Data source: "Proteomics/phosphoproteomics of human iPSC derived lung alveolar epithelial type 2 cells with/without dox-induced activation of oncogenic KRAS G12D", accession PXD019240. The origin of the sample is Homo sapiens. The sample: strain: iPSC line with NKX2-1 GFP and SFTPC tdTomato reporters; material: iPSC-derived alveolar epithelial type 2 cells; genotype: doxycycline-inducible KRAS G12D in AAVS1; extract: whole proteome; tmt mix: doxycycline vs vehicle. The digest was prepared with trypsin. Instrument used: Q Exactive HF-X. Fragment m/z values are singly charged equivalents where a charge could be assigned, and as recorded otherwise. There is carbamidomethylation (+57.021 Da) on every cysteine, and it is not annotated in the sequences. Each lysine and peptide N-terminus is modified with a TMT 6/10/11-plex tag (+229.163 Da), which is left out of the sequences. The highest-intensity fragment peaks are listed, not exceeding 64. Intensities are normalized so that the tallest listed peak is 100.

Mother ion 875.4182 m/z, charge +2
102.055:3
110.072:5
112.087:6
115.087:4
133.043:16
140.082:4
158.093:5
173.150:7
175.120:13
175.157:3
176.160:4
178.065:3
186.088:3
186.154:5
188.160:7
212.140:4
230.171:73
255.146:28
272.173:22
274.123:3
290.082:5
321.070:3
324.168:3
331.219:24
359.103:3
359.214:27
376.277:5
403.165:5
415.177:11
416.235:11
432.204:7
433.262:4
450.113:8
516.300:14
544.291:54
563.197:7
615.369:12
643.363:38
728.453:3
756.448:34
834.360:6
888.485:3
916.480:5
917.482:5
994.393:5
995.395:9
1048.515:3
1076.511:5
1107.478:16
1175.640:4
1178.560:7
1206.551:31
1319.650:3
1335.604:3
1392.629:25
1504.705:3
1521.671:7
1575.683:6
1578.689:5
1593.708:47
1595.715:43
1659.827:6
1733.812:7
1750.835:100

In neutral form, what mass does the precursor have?
By the relation M = (m/z − 1.00728) × 2, M is 1748.822 Da.

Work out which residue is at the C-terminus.
R, arginine.

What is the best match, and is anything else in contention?
EGQVLCCELCPR
Chance of being right: 0.99
Not ruled out: none close

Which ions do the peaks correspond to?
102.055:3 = E immonium
110.072:5 = unknown
112.087:6 = R-NH3 immonium
115.087:4 = unknown
133.043:16 = C(cam) immonium
140.082:4 = unknown
158.093:5 = y1-NH3
173.150:7 = unknown
175.120:13 = y1
175.157:3 = unknown
176.160:4 = unknown
178.065:3 = unknown
186.088:3 = GQ internal
186.154:5 = unknown
188.160:7 = unknown
212.140:4 = unknown
230.171:73 = tag ion
255.146:28 = y2-NH3
272.173:22 = y2
274.123:3 = LC internal
290.082:5 = CE internal
321.070:3 = CC internal
324.168:3 = unknown
331.219:24 = a1
359.103:3 = unknown
359.214:27 = b1
376.277:5 = unknown
403.165:5 = CEL internal
415.177:11 = y3-NH3
416.235:11 = b2
432.204:7 = y3
433.262:4 = unknown
450.113:8 = CCE internal
516.300:14 = a3
544.291:54 = b3
563.197:7 = LCCE internal
615.369:12 = a4
643.363:38 = b4
728.453:3 = a5
756.448:34 = b5
834.360:6 = y6
888.485:3 = a6
916.480:5 = b6
917.482:5 = b6 iso1
994.393:5 = y7
995.395:9 = unknown
1048.515:3 = a7
1076.511:5 = b7
1107.478:16 = y8
1175.640:4 = unknown
1178.560:7 = unknown
1206.551:31 = y9
1319.650:3 = unknown
1335.604:3 = unknown
1392.629:25 = unknown
1504.705:3 = unknown
1521.671:7 = unknown
1575.683:6 = unknown
1578.689:5 = unknown
1593.708:47 = unknown
1595.715:43 = unknown
1659.827:6 = unknown
1733.812:7 = unknown
1750.835:100 = unknown

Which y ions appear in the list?
y1, y2, y3, y6, y7, y8 and y9.

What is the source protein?
MYND-type zinc finger-containing chromatin reader ZMYND8 (ZMYND8, Q9ULU4), residues 97 to 108.

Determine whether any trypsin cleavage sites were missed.
There are none.

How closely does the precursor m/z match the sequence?
m/z calculated: 875.4178. Resulting error: +0.4 ppm.